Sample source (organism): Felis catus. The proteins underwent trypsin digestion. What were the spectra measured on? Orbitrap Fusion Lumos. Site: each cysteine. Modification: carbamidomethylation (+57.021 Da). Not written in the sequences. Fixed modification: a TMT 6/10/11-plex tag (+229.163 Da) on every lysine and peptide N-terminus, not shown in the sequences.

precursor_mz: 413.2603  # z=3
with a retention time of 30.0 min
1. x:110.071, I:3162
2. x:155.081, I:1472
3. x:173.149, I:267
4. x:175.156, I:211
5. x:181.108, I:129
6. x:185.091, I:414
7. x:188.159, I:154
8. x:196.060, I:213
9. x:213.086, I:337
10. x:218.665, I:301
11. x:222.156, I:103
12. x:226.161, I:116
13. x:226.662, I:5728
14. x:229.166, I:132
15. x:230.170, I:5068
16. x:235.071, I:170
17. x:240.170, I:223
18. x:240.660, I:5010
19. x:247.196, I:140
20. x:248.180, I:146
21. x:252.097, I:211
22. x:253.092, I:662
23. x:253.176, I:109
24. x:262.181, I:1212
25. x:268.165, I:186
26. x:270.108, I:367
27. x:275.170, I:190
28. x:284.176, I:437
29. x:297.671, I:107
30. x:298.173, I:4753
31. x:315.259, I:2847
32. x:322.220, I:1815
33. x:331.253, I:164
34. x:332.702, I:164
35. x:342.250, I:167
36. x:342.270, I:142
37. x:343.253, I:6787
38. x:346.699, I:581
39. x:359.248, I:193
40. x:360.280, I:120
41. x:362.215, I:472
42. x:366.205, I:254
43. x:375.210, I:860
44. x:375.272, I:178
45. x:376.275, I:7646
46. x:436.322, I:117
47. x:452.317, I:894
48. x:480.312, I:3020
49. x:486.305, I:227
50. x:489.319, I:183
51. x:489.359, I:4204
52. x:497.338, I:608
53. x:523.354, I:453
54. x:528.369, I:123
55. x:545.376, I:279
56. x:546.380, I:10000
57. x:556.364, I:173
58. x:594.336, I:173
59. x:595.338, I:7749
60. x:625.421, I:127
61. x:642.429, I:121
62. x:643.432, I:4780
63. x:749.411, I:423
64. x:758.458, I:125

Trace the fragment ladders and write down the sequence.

The 3+ precursor ion, m/z 413.2603, has neutral mass 1236.759 Da.

Series: y; read from: C-terminus; start: water plus a proton (19.018):
y1 376.275: +357.257 = K(+229.16)
y2 489.359: +113.084 = L/I
y3 546.380: +57.021 = G
y4 643.432: +97.052 = P
y5 758.458: +115.026 = D
Step from the final y ion to the whole peptide (MH+): 479.31 = a gap consistent with H + L/I, after taking off the terminal +229.16

b series, N-terminal residue first, counted from a proton (1.007):
b1 343.253: +342.246 = L/I with the terminal +229.16
b2 480.312: +137.059 = H
b3 595.338: +115.026 = D
b5 749.411: +154.073 = a gap consistent with G + P
Remainder from the last b ion to MH+ minus water: 470.34 = a gap consistent with K(+229.16) + L/I

Spectrum assigned to IHDPGLK (calc. 1236.760 Da). Caveat: nothing in these steps tells L from I.

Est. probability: 0.99
Assigned peaks: y3 (546.380), b3 (595.338), y1 (376.275), b1 (343.253), intact tag (230.170), b2++ (240.660), y4 (643.432), b3++ (298.173), y2 (489.359), imm. H (110.071), b2 (480.312), a1 (315.259), y4++ (322.220), internal-PG (155.081), a2 (452.317), b5++ (375.210), internal-HD (253.092), b4++ (346.699), b5 (749.411), internal-DP-CO (185.091), internal-DPG (270.108), internal-DP (213.086), b5-H2O++ (366.205), y1-NH3 (359.248), internal-PGL (268.165), y4-H2O (625.421), y5 (758.458), y3-H2O (528.369)